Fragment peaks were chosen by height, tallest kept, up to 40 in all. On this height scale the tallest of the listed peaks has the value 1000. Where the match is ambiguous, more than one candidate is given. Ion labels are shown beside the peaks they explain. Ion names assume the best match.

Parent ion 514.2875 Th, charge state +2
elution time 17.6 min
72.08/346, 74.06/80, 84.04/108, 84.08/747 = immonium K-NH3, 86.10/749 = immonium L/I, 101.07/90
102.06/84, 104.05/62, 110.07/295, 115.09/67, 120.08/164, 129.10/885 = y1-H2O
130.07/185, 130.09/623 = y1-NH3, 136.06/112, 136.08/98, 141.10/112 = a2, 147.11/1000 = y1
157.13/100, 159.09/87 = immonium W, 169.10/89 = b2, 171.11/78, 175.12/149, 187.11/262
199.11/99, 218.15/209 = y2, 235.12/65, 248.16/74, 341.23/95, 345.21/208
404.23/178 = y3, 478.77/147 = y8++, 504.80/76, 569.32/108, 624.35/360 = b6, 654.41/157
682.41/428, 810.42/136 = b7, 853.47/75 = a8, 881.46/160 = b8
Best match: APARLDWAK
Est. probability: 0.99
Runners-up: -
Elemental formula: C47H74N14O12
Calculated mass: 1026.5611 Da
Matched intensity: 61%
Bonds covered: 5 of 8
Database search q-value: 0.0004
From protein: Glutamate--tRNA ligase (gltX, Q9A721)
Taxon: Caulobacter vibrioides
Neutral mass: 1026.560 Da
Order not fixed by the main ion series: A3-D6
Likely also present: ALRPMLPTK (2+, m/z 513.81): y2 248.16, b3 341.23, y3 345.21, b5 569.32, b6 682.41

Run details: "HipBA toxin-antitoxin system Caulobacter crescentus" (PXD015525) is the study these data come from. The biological material was derived from Caulobacter vibrioides NA1000. Recorded for this sample: strain: NA1000; material: cells; genotype: wild type; time: exponential phase; medium: PYE; extract: SCX fraction, IMAC phosphopeptide enrichment. Protein cleavage by trypsin. For these measurements the instrument was Q Exactive and fragmentation was done by HCD.